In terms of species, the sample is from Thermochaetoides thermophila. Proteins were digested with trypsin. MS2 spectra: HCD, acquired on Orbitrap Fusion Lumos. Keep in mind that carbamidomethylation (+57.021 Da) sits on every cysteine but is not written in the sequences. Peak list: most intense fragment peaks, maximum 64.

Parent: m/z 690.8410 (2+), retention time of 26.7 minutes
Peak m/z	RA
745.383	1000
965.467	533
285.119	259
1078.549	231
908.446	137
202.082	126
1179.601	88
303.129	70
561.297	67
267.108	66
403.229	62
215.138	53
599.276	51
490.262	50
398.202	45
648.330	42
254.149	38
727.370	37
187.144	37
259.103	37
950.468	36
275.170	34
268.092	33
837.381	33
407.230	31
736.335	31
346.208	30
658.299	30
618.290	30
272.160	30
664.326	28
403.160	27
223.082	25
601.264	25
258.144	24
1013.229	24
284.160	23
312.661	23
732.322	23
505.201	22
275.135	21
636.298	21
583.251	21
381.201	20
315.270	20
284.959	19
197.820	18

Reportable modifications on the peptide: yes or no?
No, nothing to report.

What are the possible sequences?
1. NSTLGYPSASGAQK (0.99)

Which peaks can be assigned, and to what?
y8 745.383, y10 965.467, b3-H2O 285.119, y11 1078.549, y9 908.446, b2 202.082, y12 1179.601, b3 303.129, y6 561.297, y4 403.229, int(TL) 215.138, y5 490.262, b4-H2O 398.202, y7 648.330, int(TLG-H2O) 254.149, y8-H2O 727.370, int(TL-CO) 187.144, y2 275.170, y3 346.208, b6-H2O 618.290, int(TLG) 272.160, y2-NH3 258.144, a3 275.135, b6 636.298

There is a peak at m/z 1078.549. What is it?
That peak, m/z 1078.549, is y11: the last 11 residues (LGYPSASGAQK), charge 1+.

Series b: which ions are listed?
b2, b3 and b6.

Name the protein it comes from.
SH3 domain-containing protein (CTHT_0010590, G0S0M9, Chaetomium thermophilum), residues 179 to 192.